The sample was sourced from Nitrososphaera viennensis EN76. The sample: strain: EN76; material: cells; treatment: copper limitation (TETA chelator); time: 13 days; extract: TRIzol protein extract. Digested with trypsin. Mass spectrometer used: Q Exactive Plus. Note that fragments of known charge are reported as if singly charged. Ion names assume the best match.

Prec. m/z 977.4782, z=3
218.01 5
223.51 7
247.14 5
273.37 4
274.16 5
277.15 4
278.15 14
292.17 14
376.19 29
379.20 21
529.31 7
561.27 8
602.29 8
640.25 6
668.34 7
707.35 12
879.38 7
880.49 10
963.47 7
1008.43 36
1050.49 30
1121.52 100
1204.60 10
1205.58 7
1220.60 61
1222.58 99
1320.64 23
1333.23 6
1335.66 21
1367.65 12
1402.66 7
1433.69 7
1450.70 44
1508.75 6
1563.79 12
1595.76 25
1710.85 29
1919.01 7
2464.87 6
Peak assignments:
| m/z | ion |
|---|---|
| 278.15 | y2 +MK |
| 707.35 | y6 |
| 963.47 | y8 +QQ |
| 1050.49 | y9 +S |
| 1222.58 | y11 +TA |
| 1335.66 | y12 +I |
| 668.34 | y12²⁺ |
| 1450.70 | y13 +D |
| 1563.79 | y14 +L |
| 1710.85 | y15 +F |
| 292.17 | b2 +KY |
| 379.20 | b3 +S |
| 879.38 | b8 |
| 1008.43 | b9 +E |
| 1121.52 | b10 +L |
| 561.27 | b10²⁺ |
| 1220.60 | b11 +V |
| 1367.65 | b12 +F |
| 1595.76 | b14 +LD |
| 1205.58 | y11-NH3 |
| 1433.69 | y13-NH3 |
| 274.16 | b2-H2O |
| 602.29 | b11-NH3²⁺ |
| 247.14 | int. VF |
| 376.19 | int. FLD |
Interpretation: KYSEQGADELVFLDITASQQGRDTMK (prob. 0.99)
Modified residues: none | Molecular formula: C125H200N34O45S | Precursor mass error: +0.0 ppm | Bonds covered: 14 of 25 | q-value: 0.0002 | Protein match: Imidazole glycerol phosphate synthase subunit HisF (hisF, A0A060HT02) | Neutral mass: 2929.413 Da